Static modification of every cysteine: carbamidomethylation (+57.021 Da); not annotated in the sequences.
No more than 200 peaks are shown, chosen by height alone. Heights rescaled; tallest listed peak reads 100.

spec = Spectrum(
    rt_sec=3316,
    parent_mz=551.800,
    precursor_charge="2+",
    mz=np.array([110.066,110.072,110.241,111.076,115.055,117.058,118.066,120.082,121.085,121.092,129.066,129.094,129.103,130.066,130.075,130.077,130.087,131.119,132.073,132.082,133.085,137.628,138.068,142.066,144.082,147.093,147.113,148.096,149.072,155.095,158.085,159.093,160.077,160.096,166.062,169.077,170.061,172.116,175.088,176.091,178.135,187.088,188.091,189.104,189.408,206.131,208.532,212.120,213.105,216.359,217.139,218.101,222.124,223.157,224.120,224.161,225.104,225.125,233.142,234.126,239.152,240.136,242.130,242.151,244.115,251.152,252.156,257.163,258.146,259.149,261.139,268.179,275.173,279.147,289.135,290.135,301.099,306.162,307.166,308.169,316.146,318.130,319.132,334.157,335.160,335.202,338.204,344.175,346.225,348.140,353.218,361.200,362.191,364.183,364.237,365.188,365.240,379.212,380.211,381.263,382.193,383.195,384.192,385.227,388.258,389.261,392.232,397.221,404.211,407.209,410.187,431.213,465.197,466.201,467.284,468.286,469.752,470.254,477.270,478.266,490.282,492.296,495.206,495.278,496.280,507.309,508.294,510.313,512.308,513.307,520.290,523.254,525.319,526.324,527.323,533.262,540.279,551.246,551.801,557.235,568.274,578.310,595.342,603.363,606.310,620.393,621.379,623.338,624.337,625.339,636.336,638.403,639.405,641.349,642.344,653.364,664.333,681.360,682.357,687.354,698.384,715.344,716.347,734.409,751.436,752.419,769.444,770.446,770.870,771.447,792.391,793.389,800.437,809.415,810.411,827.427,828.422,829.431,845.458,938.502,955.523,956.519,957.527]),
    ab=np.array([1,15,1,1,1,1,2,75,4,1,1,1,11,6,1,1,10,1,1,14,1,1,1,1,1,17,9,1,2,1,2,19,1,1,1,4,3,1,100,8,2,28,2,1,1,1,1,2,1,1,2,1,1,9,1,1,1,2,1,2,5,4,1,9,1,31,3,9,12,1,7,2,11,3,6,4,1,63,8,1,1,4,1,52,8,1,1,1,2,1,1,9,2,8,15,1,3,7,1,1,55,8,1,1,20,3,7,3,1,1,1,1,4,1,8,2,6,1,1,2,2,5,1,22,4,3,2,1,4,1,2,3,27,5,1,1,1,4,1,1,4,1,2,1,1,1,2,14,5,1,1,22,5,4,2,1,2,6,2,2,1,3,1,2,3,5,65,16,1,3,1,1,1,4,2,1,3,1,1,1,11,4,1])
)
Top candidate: FWMLHLQK
Match probability: 0.99
Modifications: none | Formula: C54H79N13O10S | Calculated mass: 1101.5794 Da | Matched intensity: 65% | Bonds covered: 7 of 7 | Protein match: Izumo sperm-egg fusion protein 1 (IZUMO1, Q8IYV9) | Species: Homo sapiens
Marked peaks: 110.072 imm. H, 111.076 imm. H M+1, 120.082 imm. F, 121.085 imm. F M+1, 129.103 y1-H2O, 130.087 y1-NH3, 147.113 y1, 159.093 imm. W, 160.096 imm. W M+1, 223.157 int LH-CO, 224.161 int LH-CO M+1, 242.151 int LQ, 251.152 int LH, 252.156 int LH M+1, 257.163 y2-H2O, 258.146 y2-NH3, 259.149 y2-NH3 M+1, 275.173 y2, 290.135 int WM-CO, 306.162 a2, 307.166 a2 M+1, 308.169 a2 M+2, 316.146 b2-H2O, 318.130 int WM, 319.132 int WM M+1, 334.157 b2, 335.160 b2 M+1, 364.237 int LHL, 365.240 int LHL M+1, 379.212 int HLQ, 382.193 int MLH, 383.195 int MLH M+1, 385.227 y6(2+), 388.258 y3, 389.261 y3 M+1, 431.213 int WML, 465.197 b3, 466.201 b3 M+1, 469.752 y7-NH3(2+), 470.254 y7-NH3(2+) M+1, 478.266 y7(2+), 492.296 int LHLQ, 495.278 int MLHL, 496.280 int MLHL M+1, 507.309 y4-H2O, 508.294 y4-NH3, 525.319 y4, 526.324 y4 M+1, 527.323 y4 M+2, 551.801 precursor(2+), 568.274 int WMLH, 621.379 y5-NH3, 638.403 y5, 639.405 y5 M+1, 715.344 b5, 716.347 b5 M+1, 752.419 y6-NH3, 769.444 y6, 770.446 y6 M+1, 771.447 y6 M+2, 800.437 a6, 828.422 b6, 829.431 b6 M+1, 938.502 y7-NH3, 955.523 y7, 956.519 y7 M+1, 957.527 y7 M+2

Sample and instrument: The sample originates from Homo sapiens. Spectra were acquired by HCD fragmentation.